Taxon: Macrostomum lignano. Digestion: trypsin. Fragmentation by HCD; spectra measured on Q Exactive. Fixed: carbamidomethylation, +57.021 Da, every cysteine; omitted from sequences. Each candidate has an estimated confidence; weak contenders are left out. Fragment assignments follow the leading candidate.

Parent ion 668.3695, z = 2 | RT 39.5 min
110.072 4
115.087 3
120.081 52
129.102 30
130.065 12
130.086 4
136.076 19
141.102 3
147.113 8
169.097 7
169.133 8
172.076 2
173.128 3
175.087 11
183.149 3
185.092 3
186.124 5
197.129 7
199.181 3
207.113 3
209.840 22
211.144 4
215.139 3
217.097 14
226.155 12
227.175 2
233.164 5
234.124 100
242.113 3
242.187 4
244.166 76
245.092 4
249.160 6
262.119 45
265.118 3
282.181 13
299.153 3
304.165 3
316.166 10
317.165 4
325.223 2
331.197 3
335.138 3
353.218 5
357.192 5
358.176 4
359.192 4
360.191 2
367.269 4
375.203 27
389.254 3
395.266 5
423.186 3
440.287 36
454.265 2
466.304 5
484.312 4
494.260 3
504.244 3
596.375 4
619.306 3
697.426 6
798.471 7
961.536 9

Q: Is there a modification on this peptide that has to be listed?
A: No, nothing to report.

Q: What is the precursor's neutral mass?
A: Result 1334.724 Da; calc: (m/z − 1.00728) × 2.

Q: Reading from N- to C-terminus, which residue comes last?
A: Lysine, i.e. K.

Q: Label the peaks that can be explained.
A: y1 +K 147.113, y2 +P 244.166, y4 +PV 440.287, y6 +GV 596.375, y7 +T 697.426, y8 +T 798.471, y9 +Y 961.536, b2 +NF 262.119, b3 +I 375.203, y1-H2O 129.102, y1-NH3 130.086, y2-H2O 226.155, y3-H2O 325.223, b2-NH3 245.092, b3-H2O 357.192, b3-NH3 358.176, a2 234.124, internal VP-CO 169.133, internal VP 197.129, internal YT 265.118, internal GVPV 353.218, internal TTGV 359.192, internal YTTG 423.186, imm. F 120.081, imm. Y 136.076

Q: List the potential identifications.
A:
  NFIYTTGVPVPK, probability 99%

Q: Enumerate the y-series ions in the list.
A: y1, y2, y4, y6, y7, y8 and y9.

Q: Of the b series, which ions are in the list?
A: b2 and b3.

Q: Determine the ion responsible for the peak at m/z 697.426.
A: The ion y7 gives the peak at m/z 697.426; it corresponds to the last 7 residues (TGVPVPK), charge 1+.

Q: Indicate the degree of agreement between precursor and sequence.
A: The theoretical m/z is 668.3690, which gives an error of +0.8 ppm.